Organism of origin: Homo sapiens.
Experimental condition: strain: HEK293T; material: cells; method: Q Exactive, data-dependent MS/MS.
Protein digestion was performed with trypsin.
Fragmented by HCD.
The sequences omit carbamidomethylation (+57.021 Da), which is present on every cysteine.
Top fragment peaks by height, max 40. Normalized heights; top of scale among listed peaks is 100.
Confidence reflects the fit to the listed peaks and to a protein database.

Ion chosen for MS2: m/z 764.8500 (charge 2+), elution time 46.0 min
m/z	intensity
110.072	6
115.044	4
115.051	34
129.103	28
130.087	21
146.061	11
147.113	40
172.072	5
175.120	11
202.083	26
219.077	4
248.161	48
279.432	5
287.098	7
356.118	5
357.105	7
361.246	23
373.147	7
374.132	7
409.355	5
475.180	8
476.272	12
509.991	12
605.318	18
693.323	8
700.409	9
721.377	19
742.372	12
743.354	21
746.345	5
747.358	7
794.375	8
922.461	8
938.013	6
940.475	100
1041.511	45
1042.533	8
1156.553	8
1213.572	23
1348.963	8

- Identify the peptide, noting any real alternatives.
  (carb)-ASNGDTPTHEDLTK
How sure: 99%

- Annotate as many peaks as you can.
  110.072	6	H immonium
115.044	4	?
115.051	34	b1
129.103	28	y1-H2O
130.087	21	y1-NH3
146.061	11	?
147.113	40	y1
172.072	5	NG internal
175.120	11	?
202.083	26	b2
219.077	4	?
248.161	48	y2
279.432	5	?
287.098	7	NGD internal
356.118	5	b4-NH3
357.105	7	?
361.246	23	y3
373.147	7	b4
374.132	7	SNGD internal
409.355	5	?
475.180	8	?
476.272	12	y4
509.991	12	?
605.318	18	y5
693.323	8	PTHEDL internal
700.409	9	?
721.377	19	?
742.372	12	y6
743.354	21	?
746.345	5	?
747.358	7	?
794.375	8	?
922.461	8	y8-H2O
938.013	6	?
940.475	100	y8
1041.511	45	?
1042.533	8	?
1156.553	8	y10
1213.572	23	y11
1348.963	8	?